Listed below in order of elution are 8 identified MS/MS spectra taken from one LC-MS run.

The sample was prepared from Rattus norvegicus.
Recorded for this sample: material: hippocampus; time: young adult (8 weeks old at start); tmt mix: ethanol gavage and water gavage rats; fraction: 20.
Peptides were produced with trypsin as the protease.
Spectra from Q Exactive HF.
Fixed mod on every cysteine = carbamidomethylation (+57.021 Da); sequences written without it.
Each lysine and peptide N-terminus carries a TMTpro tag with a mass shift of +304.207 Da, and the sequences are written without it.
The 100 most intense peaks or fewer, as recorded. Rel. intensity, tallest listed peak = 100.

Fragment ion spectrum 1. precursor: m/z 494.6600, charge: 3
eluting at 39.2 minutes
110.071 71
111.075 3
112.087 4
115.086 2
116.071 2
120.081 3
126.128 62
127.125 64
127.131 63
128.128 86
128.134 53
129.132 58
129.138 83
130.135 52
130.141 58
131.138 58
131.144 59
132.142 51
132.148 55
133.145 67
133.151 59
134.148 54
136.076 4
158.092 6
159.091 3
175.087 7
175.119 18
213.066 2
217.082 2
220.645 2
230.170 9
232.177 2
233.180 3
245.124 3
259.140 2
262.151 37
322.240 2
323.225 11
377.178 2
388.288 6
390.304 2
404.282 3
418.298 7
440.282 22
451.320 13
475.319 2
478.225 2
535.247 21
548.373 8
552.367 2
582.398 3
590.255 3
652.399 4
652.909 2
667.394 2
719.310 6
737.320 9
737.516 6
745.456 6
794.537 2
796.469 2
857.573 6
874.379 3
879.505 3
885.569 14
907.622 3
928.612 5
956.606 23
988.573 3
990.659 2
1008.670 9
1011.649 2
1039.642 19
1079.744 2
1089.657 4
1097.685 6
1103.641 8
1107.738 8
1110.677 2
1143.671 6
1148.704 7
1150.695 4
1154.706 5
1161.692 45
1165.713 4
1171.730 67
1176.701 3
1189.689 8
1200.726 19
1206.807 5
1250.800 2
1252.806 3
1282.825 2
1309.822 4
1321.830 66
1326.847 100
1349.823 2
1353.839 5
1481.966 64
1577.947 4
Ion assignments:
ion	m/z
immonium R-NH3	112.087
reporter ion	126.128
reporter ion	127.125
reporter ion	127.131
reporter ion	128.128
reporter ion	128.134
reporter ion	129.132
reporter ion	129.138
reporter ion	130.135
reporter ion	130.141
reporter ion	131.138
reporter ion	131.144
reporter ion	132.142
reporter ion	132.148
reporter ion	133.145
reporter ion	133.151
reporter ion	134.148
y(1)-NH3	158.092
y(1)	175.119
y(2)-NH3	259.140
b(1)	737.516
y(7)	745.456
b(2)	794.537
b(3)	907.622
b(4)-H2O	990.659
b(4)	1008.670
a(5)	1079.744
b(5)	1107.738
b(6)	1206.807
parent	1481.966
Match: KGLTVVTR [good]
Molecular formula: C54[13C]14H122N14[15N]4O17 | Error: -0.3 ppm | Matched intensity: 60% | Bond coverage: 7 of 7 | From protein: HECT domain E3 ubiquitin protein ligase 4 (Hectd4, A0A8I5ZZM0) | Protein's organism: Rattus norvegicus | Observed mass: 1480.958 Da | Order not fixed by the main ion series: none

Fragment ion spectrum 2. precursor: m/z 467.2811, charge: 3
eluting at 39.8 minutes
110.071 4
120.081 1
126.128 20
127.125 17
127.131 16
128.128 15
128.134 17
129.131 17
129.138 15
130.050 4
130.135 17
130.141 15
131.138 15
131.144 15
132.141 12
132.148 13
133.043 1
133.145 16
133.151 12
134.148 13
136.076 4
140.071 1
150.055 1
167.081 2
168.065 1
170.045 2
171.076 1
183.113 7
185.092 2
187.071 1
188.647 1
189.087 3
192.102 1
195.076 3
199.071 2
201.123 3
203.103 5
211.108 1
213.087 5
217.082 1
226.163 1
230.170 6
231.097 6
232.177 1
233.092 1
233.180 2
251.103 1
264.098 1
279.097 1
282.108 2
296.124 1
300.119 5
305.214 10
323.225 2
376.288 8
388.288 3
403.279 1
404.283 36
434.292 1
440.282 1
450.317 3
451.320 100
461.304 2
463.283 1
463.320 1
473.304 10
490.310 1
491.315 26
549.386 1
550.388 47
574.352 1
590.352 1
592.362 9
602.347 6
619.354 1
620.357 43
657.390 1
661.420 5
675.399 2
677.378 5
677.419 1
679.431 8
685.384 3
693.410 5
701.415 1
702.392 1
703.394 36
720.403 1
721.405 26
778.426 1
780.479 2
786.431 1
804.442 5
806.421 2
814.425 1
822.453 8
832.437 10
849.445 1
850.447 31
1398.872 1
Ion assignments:
ion	m/z
reporter ion	126.128
reporter ion	127.125
reporter ion	127.131
reporter ion	128.128
reporter ion	128.134
reporter ion	129.131
reporter ion	129.138
reporter ion	130.135
reporter ion	130.141
reporter ion	131.138
reporter ion	131.144
reporter ion	132.141
reporter ion	132.148
reporter ion	133.145
reporter ion	133.151
reporter ion	134.148
SE-CO internal	189.087
SE-H2O internal	199.071
ET-CO internal	203.103
ET-H2O internal	213.087
SE internal	217.082
y(1)^2	226.163
ET internal	231.097
tag ion	305.214
a(1)	376.288
b(1)	404.283
y(1)-NH3	434.292
y(1)	451.320
a(2)	463.320
b(2)-H2O	473.304
b(2)	491.315
y(2)	550.388
a(3)	592.362
b(3)-H2O	602.347
b(3)	620.357
y(3)-H2O	661.420
y(3)	679.431
a(4)	693.410
b(4)-H2O	703.394
b(4)	721.405
y(4)	780.479
a(5)	822.453
b(5)-H2O	832.437
b(5)	850.447
Match: VSETEVK [firm]
Molecular formula: C49[13C]14H108N10[15N]4O20 | Error: -0.0 ppm | Matched intensity: 87% | Bond coverage: 6 of 6 | Observed mass: 1398.821 Da | Order not fixed by the main ion series: none

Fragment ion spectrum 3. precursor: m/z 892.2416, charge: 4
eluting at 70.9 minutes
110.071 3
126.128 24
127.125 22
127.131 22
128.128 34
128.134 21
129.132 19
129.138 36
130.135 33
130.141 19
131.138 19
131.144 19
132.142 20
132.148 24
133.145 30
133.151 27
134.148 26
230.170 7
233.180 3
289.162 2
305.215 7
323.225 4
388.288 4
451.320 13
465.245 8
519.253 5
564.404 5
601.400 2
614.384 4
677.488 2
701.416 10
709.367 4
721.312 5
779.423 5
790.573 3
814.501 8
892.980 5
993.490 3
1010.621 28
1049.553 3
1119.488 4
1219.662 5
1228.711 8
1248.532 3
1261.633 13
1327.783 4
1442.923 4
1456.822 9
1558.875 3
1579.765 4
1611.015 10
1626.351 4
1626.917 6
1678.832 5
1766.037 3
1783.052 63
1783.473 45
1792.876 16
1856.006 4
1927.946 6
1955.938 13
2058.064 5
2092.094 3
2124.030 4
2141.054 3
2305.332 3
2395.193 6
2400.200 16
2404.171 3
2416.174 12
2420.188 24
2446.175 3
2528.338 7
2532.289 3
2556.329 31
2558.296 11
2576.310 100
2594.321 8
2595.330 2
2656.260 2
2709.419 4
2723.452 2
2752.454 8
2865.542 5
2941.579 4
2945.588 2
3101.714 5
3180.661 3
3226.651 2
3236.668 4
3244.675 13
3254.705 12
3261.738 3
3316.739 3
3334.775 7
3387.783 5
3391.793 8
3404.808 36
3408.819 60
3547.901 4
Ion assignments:
ion	m/z
reporter ion	126.128
reporter ion	127.125
reporter ion	127.131
reporter ion	128.128
reporter ion	128.134
reporter ion	129.132
reporter ion	129.138
reporter ion	130.135
reporter ion	130.141
reporter ion	131.138
reporter ion	131.144
reporter ion	132.142
reporter ion	132.148
reporter ion	133.145
reporter ion	133.151
reporter ion	134.148
tag ion	305.215
y(1)	451.320
b(1)	465.245
PAK internal	601.400
y(2)	614.384
y(3)	701.416
b(3)	709.367
y(4)	814.501
y(6)	1010.621
b(6)	1049.553
b(8)	1261.633
y(7)	1442.923
b(11)	1579.765
y(9)	1611.015
b(12)	1678.832
parent^2	1783.473
b(13)	1792.876
a(14)	1927.946
b(14)	1955.938
b(16)	2124.030
y(15)	2305.332
a(17)	2528.338
b(17)	2556.329
b(19)	2752.454
b(20)	2865.542
y(22)	3101.714
Match: CPFPSRPDNGFVNYPAKPVLSYK [firm]
Molecular formula: C147[13C]21H256N34[15N]6O42S | Error: -0.0 ppm | Matched intensity: 55% | Bond coverage: 14 of 22 | From protein: Beta-2-glycoprotein 1 (Apoh, P26644) | Protein's organism: Rattus norvegicus | Observed mass: 3564.937 Da | Order not fixed by the main ion series: P2-F3, P4-R6, P7-D8, N9-F11, P15-A16, P18-V19

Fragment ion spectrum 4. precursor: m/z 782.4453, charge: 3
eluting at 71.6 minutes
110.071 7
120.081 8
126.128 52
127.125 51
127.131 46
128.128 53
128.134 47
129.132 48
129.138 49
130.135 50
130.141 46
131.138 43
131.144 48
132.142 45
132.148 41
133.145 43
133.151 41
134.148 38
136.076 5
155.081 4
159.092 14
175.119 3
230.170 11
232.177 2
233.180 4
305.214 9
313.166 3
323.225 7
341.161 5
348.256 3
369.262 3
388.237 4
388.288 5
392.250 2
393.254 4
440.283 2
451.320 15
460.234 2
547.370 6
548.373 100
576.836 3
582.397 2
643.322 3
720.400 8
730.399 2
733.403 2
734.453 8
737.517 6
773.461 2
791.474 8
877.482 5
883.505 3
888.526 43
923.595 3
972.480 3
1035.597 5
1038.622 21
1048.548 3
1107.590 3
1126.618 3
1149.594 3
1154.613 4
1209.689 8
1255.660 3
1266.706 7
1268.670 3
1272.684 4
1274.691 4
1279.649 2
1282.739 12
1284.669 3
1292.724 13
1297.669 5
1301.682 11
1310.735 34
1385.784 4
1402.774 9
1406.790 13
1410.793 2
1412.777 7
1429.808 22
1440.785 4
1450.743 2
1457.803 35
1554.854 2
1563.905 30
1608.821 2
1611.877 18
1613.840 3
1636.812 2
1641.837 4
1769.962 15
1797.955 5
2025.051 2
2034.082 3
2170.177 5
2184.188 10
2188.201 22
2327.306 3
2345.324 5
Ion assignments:
ion	m/z
immonium F	120.081
reporter ion	126.128
reporter ion	127.125
reporter ion	127.131
reporter ion	128.128
reporter ion	128.134
reporter ion	129.132
reporter ion	129.138
reporter ion	130.135
reporter ion	130.141
reporter ion	131.138
reporter ion	131.144
reporter ion	132.142
reporter ion	132.148
reporter ion	133.145
reporter ion	133.151
reporter ion	134.148
PG internal	155.081
immonium W	159.092
tag ion	305.214
PGW internal	341.161
b(1)^2	369.262
y(1)	451.320
y(2)	548.373
b(4)^2	576.836
b(7)-H2O^2	720.400
y(3)	734.453
b(1)	737.517
y(4)-H2O	773.461
y(4)	791.474
y(5)	888.526
b(2)	923.595
y(6)	1035.597
b(3)	1038.622
b(5)	1209.689
a(6)	1282.739
b(6)-H2O	1292.724
b(6)	1310.735
a(7)	1429.808
b(7)-NH3	1440.785
b(7)	1457.803
b(8)	1554.854
y(11)	1608.821
b(9)	1611.877
a(10)	1769.962
b(10)	1797.955
parent	2345.324
Match: KWDNGTFPGWPK [firm]
Molecular formula: C93[13C]21H168N20[15N]6O26 | Error: -0.4 ppm | Matched intensity: 81% | Bond coverage: 11 of 11 | Observed mass: 2344.314 Da | Order not fixed by the main ion series: none

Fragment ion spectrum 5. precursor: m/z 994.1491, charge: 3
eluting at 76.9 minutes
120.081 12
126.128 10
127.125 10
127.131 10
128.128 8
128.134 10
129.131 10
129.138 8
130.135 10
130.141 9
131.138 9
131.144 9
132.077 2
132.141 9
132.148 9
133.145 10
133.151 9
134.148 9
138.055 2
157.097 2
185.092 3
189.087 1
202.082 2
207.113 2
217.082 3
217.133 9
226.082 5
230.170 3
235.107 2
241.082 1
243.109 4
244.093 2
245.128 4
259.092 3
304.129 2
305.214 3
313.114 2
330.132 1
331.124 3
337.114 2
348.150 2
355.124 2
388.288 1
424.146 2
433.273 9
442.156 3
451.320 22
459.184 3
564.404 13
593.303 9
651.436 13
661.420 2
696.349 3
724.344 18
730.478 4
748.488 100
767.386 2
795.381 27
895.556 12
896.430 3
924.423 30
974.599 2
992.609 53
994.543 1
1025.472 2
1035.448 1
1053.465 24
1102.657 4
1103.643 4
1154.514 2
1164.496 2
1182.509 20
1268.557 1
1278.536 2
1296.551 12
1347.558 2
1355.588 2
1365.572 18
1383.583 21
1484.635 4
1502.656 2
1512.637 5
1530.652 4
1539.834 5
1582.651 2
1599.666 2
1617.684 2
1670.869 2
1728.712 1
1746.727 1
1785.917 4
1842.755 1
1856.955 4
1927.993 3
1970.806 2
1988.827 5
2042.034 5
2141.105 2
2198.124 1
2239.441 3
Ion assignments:
ion	m/z
immonium F	120.081
reporter ion	126.128
reporter ion	127.125
reporter ion	127.131
reporter ion	128.128
reporter ion	128.134
reporter ion	129.131
reporter ion	129.138
reporter ion	130.135
reporter ion	130.141
reporter ion	131.138
reporter ion	131.144
reporter ion	132.141
reporter ion	132.148
reporter ion	133.145
reporter ion	133.151
reporter ion	134.148
PS-CO internal	157.097
PS internal	185.092
SE-CO internal	189.087
NS internal	202.082
SF-CO internal	207.113
SE internal	217.082
PF-CO internal	217.133
EN-H2O internal	226.082
SF internal	235.107
EE-H2O internal	241.082
NQ internal	243.109
EN internal	244.093
PF internal	245.128
EE internal	259.092
tag ion	305.214
ENS-H2O internal	313.114
AEE internal	330.132
ENS internal	331.124
b(1)	433.273
y(1)	451.320
SENQ internal	459.184
y(2)	564.404
b(2)	593.303
y(3)	651.436
a(3)	696.349
b(3)	724.344
y(4)-H2O	730.478
y(4)	748.488
a(4)	767.386
b(4)	795.381
y(5)	895.556
a(5)	896.430
b(5)	924.423
y(6)-H2O	974.599
a(6)	1025.472
b(6)-H2O	1035.448
b(6)	1053.465
y(7)-H2O	1102.657
y(7)-NH3	1103.643
a(7)	1154.514
b(7)-H2O	1164.496
b(7)	1182.509
a(8)	1268.557
b(8)-H2O	1278.536
b(8)	1296.551
a(9)	1355.588
b(9)-H2O	1365.572
b(9)	1383.583
a(10)	1502.656
b(10)-H2O	1512.637
b(10)	1530.652
b(11)-H2O	1599.666
b(11)	1617.684
b(12)-H2O	1728.712
b(12)	1746.727
b(13)-H2O	1842.755
b(14)-H2O	1970.806
b(14)	1988.827
Match: QCMAEEENSFSENQPFPSLK [firm]
Molecular formula: C116[13C]14H200N28[15N]4O43S2 | Error: +0.5 ppm | Matched intensity: 84% | Bond coverage: 18 of 19 | Observed mass: 2979.425 Da | Order not fixed by the main ion series: N13-Q14

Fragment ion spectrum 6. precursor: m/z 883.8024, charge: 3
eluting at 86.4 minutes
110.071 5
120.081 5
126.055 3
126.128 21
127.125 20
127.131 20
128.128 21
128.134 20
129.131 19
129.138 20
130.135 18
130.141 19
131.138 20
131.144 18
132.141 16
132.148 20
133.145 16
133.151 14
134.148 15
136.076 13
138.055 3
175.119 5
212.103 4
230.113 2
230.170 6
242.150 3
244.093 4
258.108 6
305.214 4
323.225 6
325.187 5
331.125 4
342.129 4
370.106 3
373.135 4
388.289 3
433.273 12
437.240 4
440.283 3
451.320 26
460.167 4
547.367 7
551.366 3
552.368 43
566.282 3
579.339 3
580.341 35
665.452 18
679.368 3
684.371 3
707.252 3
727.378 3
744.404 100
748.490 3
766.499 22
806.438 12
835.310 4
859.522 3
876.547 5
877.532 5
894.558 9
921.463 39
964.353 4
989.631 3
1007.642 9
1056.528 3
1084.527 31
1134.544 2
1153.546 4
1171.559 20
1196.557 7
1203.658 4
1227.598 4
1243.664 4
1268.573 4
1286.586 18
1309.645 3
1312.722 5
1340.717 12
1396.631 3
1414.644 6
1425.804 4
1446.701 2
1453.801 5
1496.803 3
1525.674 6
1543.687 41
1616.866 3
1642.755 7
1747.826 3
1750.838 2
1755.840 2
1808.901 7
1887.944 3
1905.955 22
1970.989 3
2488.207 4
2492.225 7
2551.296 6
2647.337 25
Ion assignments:
ion	m/z
immonium F	120.081
reporter ion	126.128
reporter ion	127.125
reporter ion	127.131
reporter ion	128.128
reporter ion	128.134
reporter ion	129.131
reporter ion	129.138
reporter ion	130.135
reporter ion	130.141
reporter ion	131.138
reporter ion	131.144
reporter ion	132.141
reporter ion	132.148
reporter ion	133.145
reporter ion	133.151
reporter ion	134.148
immonium Y	136.076
QT-H2O internal	212.103
QT internal	230.113
LQ internal	242.150
DQ internal	244.093
QE internal	258.108
tag ion	305.214
SDQ internal	331.125
PED internal	342.129
DQE internal	373.135
b(1)	433.273
y(1)	451.320
SDQE internal	460.167
y(2)	552.368
b(2)	580.341
y(3)	665.452
PEDYSD internal	707.252
y(4)-H2O	748.490
y(4)	766.499
b(4)	806.438
y(5)-H2O	876.547
y(5)-NH3	877.532
y(5)	894.558
b(5)	921.463
y(6)-H2O	989.631
y(6)	1007.642
a(6)	1056.528
b(6)	1084.527
b(7)-H2O	1153.546
b(7)	1171.559
b(8)-H2O	1268.573
b(8)	1286.586
b(9)-H2O	1396.631
b(9)	1414.644
b(10)-H2O	1525.674
b(10)	1543.687
b(11)	1642.755
b(12)	1755.840
Match: QFPEDYSDQEVLQTLTK [firm]
Molecular formula: C106[13C]14H187N23[15N]4O39 | Error: +0.9 ppm | Matched intensity: 70% | Bond coverage: 15 of 16 | From protein: DENN domain containing 1A (Dennd1a, A0ABK0LPF5) | Protein's organism: Rattus norvegicus | Observed mass: 2648.385 Da | Order not fixed by the main ion series: P3-E4

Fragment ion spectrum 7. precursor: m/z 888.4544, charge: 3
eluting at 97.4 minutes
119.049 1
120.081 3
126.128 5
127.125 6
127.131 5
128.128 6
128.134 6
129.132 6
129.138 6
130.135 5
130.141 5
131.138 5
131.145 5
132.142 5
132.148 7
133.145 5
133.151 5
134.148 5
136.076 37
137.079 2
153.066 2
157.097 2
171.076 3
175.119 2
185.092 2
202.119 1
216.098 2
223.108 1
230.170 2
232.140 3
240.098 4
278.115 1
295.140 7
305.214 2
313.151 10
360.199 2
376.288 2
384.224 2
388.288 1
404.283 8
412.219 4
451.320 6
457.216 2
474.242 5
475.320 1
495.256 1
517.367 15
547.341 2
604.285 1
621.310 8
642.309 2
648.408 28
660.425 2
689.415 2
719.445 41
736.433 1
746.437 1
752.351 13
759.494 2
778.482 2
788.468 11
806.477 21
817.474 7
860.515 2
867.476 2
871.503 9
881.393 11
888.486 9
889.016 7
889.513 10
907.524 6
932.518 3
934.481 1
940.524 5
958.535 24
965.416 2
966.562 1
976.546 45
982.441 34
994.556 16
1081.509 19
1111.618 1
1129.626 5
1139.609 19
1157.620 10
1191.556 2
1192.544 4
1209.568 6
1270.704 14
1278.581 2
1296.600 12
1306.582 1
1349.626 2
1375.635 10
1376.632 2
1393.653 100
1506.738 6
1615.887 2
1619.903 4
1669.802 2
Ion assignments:
ion	m/z
immonium F	120.081
reporter ion	126.128
reporter ion	127.125
reporter ion	127.131
reporter ion	128.128
reporter ion	128.134
reporter ion	129.132
reporter ion	129.138
reporter ion	130.135
reporter ion	130.141
reporter ion	131.138
reporter ion	131.145
reporter ion	132.142
reporter ion	132.148
reporter ion	133.145
reporter ion	133.151
reporter ion	134.148
immonium Y	136.076
immonium Y isotope	137.079
PS-CO internal	157.097
y(1)	175.119
PS internal	185.092
SQ internal	216.098
y(2)	232.140
PSQ-H2O internal	295.140
tag ion	305.214
PSQ internal	313.151
y(3)	360.199
a(1)	376.288
b(1)	404.283
PSQV internal	412.219
y(4)-NH3	457.216
y(4)	474.242
b(2)	517.367
y(5)-NH3	604.285
y(5)	621.310
PSQVTE internal	642.309
b(3)	648.408
b(4)	719.445
y(6)	752.351
a(5)	778.482
b(5)-H2O	788.468
b(5)	806.477
y(7)	881.393
b(6)	907.524
y(8)-NH3	965.416
a(7)	966.562
b(7)-H2O	976.546
y(8)	982.441
b(7)	994.556
y(9)	1081.509
a(8)	1129.626
b(8)-H2O	1139.609
b(8)	1157.620
y(10)-H2O	1191.556
y(10)-NH3	1192.544
y(10)	1209.568
b(9)	1270.704
y(11)-H2O	1278.581
y(11)	1296.600
y(12)-H2O	1375.635
y(12)-H2O isotope	1376.632
y(12)	1393.653
y(13)	1506.738
y(14)	1669.802
Match: VLMASTSYLPSQVTEMFNQGR [firm]
Molecular formula: C110[13C]7H188N28[15N]2O36S2 | Error: -0.2 ppm | Matched intensity: 84% | Bond coverage: 20 of 20 | From protein: WD repeat domain phosphoinositide-interacting protein 2 (Wipi2, Q6AY57) | Protein's organism: Rattus norvegicus | Observed mass: 2662.341 Da | Order not fixed by the main ion series: none

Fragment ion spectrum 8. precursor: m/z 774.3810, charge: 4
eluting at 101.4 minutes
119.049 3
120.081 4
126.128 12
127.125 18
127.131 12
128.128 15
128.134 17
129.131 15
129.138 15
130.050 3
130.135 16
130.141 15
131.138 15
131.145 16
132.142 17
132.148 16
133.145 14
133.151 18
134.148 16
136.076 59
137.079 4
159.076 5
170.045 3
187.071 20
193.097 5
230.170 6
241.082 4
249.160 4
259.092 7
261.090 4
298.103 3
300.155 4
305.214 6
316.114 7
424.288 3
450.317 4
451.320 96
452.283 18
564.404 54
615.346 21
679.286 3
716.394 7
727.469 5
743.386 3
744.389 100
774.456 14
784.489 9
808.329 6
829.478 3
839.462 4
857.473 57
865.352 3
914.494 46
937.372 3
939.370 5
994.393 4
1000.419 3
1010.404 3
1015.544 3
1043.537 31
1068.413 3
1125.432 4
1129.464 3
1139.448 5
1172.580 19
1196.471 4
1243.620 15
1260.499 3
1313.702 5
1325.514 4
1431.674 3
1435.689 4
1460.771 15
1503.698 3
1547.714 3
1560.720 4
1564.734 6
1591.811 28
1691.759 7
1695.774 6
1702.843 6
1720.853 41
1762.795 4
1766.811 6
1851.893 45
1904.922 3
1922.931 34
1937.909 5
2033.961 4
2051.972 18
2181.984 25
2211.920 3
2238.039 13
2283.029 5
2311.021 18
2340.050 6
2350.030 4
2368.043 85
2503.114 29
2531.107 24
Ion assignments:
ion	m/z
immonium F	120.081
reporter ion	126.128
reporter ion	127.125
reporter ion	127.131
reporter ion	128.128
reporter ion	128.134
reporter ion	129.131
reporter ion	129.138
reporter ion	130.135
reporter ion	130.141
reporter ion	131.138
reporter ion	131.145
reporter ion	132.142
reporter ion	132.148
reporter ion	133.145
reporter ion	133.151
reporter ion	134.148
immonium Y	136.076
immonium Y isotope	137.079
GE-CO internal	159.076
GE internal	187.071
EE-H2O internal	241.082
EE internal	259.092
ME internal	261.090
GEE-H2O internal	298.103
ELG internal	300.155
tag ion	305.214
GEE internal	316.114
a(1)	424.288
y(1)	451.320
b(1)	452.283
y(2)	564.404
b(2)	615.346
a(3)	716.394
y(3)	727.469
b(3)	744.389
y(4)	784.489
a(4)	829.478
b(4)-H2O	839.462
b(4)	857.473
b(5)	914.494
a(6)	1015.544
b(6)	1043.537
b(7)	1172.580
b(8)	1243.620
y(8)	1313.702
y(9)	1460.771
b(10)	1503.698
y(10)	1591.811
y(11)-H2O	1702.843
y(11)	1720.853
y(12)	1851.893
y(13)-H2O	1904.922
y(13)	1922.931
b(13)	1937.909
y(14)-H2O	2033.961
y(14)	2051.972
b(15)	2181.984
y(16)	2238.039
a(16)	2283.029
b(16)	2311.021
a(17)	2340.050
b(17)-H2O	2350.030
b(17)	2368.043
a(18)	2503.114
b(18)	2531.107
Match: FYELGEEAMEMFREDEGYIK [firm]
Molecular formula: C127[13C]14H210N26[15N]4O43S2 | Error: -0.4 ppm | Matched intensity: 90% | Bond coverage: 18 of 19 | From protein: Potassium voltage-gated channel subfamily A member 2 (Kcna2, P63142) | Protein's organism: Rattus norvegicus | Observed mass: 3093.495 Da | Order not fixed by the main ion series: E14-D15